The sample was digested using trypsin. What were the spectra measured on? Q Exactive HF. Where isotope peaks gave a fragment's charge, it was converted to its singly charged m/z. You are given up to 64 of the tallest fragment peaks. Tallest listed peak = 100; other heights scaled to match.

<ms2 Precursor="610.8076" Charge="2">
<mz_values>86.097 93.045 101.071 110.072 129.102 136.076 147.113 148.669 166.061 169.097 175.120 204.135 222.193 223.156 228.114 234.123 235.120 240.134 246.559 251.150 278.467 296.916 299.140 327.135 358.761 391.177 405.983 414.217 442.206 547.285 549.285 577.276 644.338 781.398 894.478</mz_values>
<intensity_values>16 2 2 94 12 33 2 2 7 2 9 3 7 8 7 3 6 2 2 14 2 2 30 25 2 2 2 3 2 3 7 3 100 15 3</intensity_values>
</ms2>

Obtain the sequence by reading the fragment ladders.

Taking the precursor at m/z 610.8076 with its charge of 2+, we get a neutral mass of 1219.601 Da.

y ladder (C-terminus first), start = water + proton (19.018):
y1 175.120: +156.102 = R
y(n) 547.285: +372.165 = a gap consistent with W + W
y(n) 644.338: +97.053 = P
y(n) 781.398: +137.060 = H
y(n) 894.478: +113.080 = L/I
Beyond the last y ion, up to the whole peptide (MH+): 326.13 = a gap consistent with Y + Y

With a proton (1.007) as the starting point, the b ladder from the N-terminus reads:
b2 327.135: +326.128 = a gap consistent with Y + Y
b4 577.276: +250.141 = a gap (could be H + L/I, in either order)

Combined: [326.128]LHP[372.165]R. These steps give only the mass of each gap. Read L as L or I.

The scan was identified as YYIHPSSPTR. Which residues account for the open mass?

The gap of 326.128 is YY, calculated 326.127.
The gap of 372.165 is SSPT, calculated 372.164.
Peptide mass: 1219.599 Da (calculated).

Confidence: 99%
What each peak is: 175.120 [y1] | 547.285 [y5] | 644.338 [y6] | 781.398 [y7] | 894.478 [y8] | 327.135 [b2] | 577.276 [b4] | 299.140 [a2] | 549.285 [a4] | 223.156 [internal-IH-28] | 235.120 [internal-HP] | 251.150 [internal-IH] | 414.217 [internal-YIH] | 86.097 [imm. L/I] | 110.072 [imm. H] | 136.076 [imm. Y]